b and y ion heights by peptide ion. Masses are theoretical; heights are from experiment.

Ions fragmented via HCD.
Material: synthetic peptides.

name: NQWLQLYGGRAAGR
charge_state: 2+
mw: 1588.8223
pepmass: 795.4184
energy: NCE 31
peaks:
- [175.119, 30, "y1"]
- [232.140, 8, "y2"]
- [243.109, 100, "b2"]
- [303.178, 9, "y3"]
- [374.215, 22, "y4"]
- [404.215, 3, "y8 2+"]
- [429.188, 79, "b3"]
- [460.757, 4, "y9 2+"]
- [524.786, 9, "y10 2+"]
- [542.272, 27, "b4"]
- [581.328, 10, "y11 2+"]
- [587.337, 4, "y6"]
- [644.359, 17, "y7"]
- [670.331, 11, "b5"]
- [674.368, 40, "y12 2+"]
- [708.363, 2, "b13 2+"]
- [738.397, 21, "y13 2+"]
- [783.415, 14, "b6"]
- [807.422, 21, "y8"]
- [920.506, 11, "y9"]
- [946.478, 3, "b7"]
- [1048.565, 17, "y10"]
- [1161.649, 13, "y11"]
- [1216.622, 8, "b10"]
- [1287.659, 6, "b11"]
- [1347.728, 6, "y12"]
- [1358.696, 3, "b12"]
- [1415.718, 16, "b13"]

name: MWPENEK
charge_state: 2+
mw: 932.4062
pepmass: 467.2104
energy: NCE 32
peaks:
- [147.113, 9, "y1"]
- [276.155, 3, "y2"]
- [308.650, 12, "y5 2+"]
- [318.127, 12, "b2"]
- [390.198, 20, "y3"]
- [401.690, 2, "y6 2+"]
- [519.241, 8, "y4"]
- [616.294, 100, "y5"]
- [802.373, 7, "y6"]

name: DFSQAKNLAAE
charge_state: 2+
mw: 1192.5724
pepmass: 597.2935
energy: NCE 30
peaks:
- [148.060, 87, "y1"]
- [219.098, 100, "y2"]
- [263.103, 35, "b2"]
- [290.135, 7, "y3"]
- [350.135, 9, "b3"]
- [396.188, 4, "b7 2+"]
- [452.730, 15, "b8 2+"]
- [478.193, 6, "b4"]
- [488.248, 12, "b9 2+"]
- [523.767, 2, "b10 2+"]
- [549.230, 23, "b5"]
- [645.357, 12, "y6"]
- [677.325, 7, "b6"]
- [716.394, 22, "y7"]
- [791.368, 32, "b7"]
- [844.452, 7, "y8"]
- [904.452, 26, "b8"]
- [931.484, 21, "y9"]
- [975.489, 32, "b9"]
- [1046.526, 10, "b10"]

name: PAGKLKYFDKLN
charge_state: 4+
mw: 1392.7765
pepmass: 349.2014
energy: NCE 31
peaks:
- [133.061, 98, "y1"]
- [169.097, 78, "b2"]
- [177.610, 12, "b4 2+"]
- [226.119, 100, "b3"]
- [234.152, 2, "b5 2+"]
- [246.145, 27, "y2"]
- [253.490, 2, "b7 3+"]
- [298.200, 21, "b6 2+"]
- [302.513, 2, "b8 3+"]
- [318.671, 2, "y5 2+"]
- [340.855, 13, "b9 3+"]
- [354.214, 33, "b4"]
- [374.240, 47, "y3"]
- [379.732, 21, "b7 2+"]
- [383.554, 6, "b10 3+"]
- [390.229, 2, "y9 3+"]
- [409.236, 4, "y10 3+"]
- [421.248, 8, "b11 3+"]
- [432.915, 11, "y11 3+"]
- [453.266, 19, "b8 2+"]
- [464.250, 10, "y7 2+"]
- [467.298, 18, "b5"]
- [489.267, 60, "y4"]
- [510.779, 37, "b9 2+"]
- [520.792, 5, "y8 2+"]
- [574.827, 20, "b10 2+"]
- [595.393, 6, "b6"]
- [613.351, 6, "y10 2+"]
- [636.335, 19, "y5"]
- [758.456, 5, "b7"]
- [799.398, 14, "y6"]
- [905.524, 5, "b8"]
- [927.493, 3, "y7"]
- [1020.551, 4, "b9"]